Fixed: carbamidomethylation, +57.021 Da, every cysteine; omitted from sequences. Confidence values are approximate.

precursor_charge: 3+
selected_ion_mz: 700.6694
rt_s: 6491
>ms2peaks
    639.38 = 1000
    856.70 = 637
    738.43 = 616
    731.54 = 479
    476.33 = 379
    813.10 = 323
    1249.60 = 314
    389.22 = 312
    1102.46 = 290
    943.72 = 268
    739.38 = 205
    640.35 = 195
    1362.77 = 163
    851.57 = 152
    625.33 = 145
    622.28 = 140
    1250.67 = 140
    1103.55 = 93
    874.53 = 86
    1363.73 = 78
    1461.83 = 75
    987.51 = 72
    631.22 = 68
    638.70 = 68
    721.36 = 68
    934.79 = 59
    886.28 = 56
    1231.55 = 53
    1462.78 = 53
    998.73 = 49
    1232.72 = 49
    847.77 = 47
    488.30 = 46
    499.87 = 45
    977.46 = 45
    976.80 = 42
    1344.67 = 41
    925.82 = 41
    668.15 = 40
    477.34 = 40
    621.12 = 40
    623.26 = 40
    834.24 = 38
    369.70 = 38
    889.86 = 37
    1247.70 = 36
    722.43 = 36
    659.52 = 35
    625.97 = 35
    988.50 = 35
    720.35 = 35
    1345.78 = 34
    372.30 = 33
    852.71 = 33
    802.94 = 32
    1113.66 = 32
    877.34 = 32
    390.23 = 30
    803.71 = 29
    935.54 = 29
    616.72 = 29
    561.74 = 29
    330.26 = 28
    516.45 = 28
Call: TLDWDGDALDFLVYSNQK [near certain]
Mods: none
Elemental formula: C95H138N22O32
Calculated mass: 2098.9848 Da
Mass error: +0.8 ppm
Intensity explained: 89%
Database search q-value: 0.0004
Annotation: 330.26 b3, 369.70 y6²⁺, 372.30 y3-NH3, 389.22 y3, 390.23 y3 isotope, 476.33 y4, 477.34 y4 isotope, 499.87 y8²⁺, 516.45 b4, 622.28 y5-NH3, 623.26 y5-NH3 isotope, 625.33 b11²⁺, 631.22 b5, 639.38 y5, 640.35 y5 isotope, 720.35 y6-H2O, 731.54 b13²⁺, 738.43 y6, 739.38 y6 isotope, 813.10 b14²⁺, 851.57 y7, 852.71 y7 isotope, 856.70 b15²⁺, 874.53 b8, 943.72 y16²⁺, 977.46 b17²⁺, 987.51 b9, 988.50 b9 isotope, 998.73 y8, 1102.46 b10, 1103.55 b10 isotope, 1113.66 y9, 1231.55 b11-H2O, 1232.72 b11-H2O isotope, 1249.60 b11, 1250.67 b11 isotope, 1344.67 b12-H2O, 1345.78 b12-H2O isotope, 1362.77 b12, 1363.73 b12 isotope, 1461.83 b13, 1462.78 b13 isotope

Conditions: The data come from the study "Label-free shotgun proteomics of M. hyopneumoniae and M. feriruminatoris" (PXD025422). The study covers Mesomycoplasma hyopneumoniae 232 and Mycoplasma feriruminatoris. Conditions of this sample: strain: 232; material: cells; medium: Hayflick medium without glucose with 0.5% sodium pyruvate; time: 48 h growth. Proteolysis was carried out with trypsin. These are CID spectra acquired on LTQ Orbitrap Velos. MS2 resolution: low (0.5 m/z tolerance).